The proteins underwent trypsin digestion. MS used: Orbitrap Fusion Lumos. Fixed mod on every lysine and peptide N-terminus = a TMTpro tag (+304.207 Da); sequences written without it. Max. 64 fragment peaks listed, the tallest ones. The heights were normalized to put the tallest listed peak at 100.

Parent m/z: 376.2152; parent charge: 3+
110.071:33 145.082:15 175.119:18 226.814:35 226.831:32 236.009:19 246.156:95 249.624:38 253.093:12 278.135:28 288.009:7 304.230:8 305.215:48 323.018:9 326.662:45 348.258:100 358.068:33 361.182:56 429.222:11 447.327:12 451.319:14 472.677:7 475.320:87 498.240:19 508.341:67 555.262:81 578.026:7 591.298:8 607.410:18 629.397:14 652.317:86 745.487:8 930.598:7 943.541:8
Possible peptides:
1) AVPGHDAR: near certain
Mods: only the fixed ones
Matched intensity: 71%
Protein: Leucine--tRNA ligase (leuS, Q6MQU3)
Location: 336-343
Species: Bdellovibrio bacteriovorus
Residues whose order the peaks leave open: A1-V2
Annotation: a_1+ at 348.258, y_2+ at 246.156, b_2+ at 475.320, y_6+ at 652.317, y_5+ at 555.262, y_3+ at 361.182, tag ion at 305.215, y_6++ at 326.662, y_4++ at 249.624, immonium H at 110.071, y_5++ at 278.135, y_4+ at 498.240, y_1+ at 175.119, b_4+ at 629.397, a_2+ at 447.327, internal HD at 253.093